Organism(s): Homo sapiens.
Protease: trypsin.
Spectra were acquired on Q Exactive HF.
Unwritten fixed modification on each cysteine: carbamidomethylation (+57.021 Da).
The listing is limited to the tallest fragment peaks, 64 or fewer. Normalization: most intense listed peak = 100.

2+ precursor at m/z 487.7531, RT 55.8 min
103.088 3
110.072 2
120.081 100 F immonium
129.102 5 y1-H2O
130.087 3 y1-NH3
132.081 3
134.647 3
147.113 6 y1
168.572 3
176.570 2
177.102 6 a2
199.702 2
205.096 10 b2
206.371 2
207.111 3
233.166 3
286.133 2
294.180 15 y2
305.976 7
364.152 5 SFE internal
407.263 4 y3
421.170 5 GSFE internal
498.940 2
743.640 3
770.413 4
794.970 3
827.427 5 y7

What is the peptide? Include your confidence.
- FGSFEIFK | 99%

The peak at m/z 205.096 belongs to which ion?
That's b2 at m/z 205.096, in other words the first 2 residues (FG), charge 1+.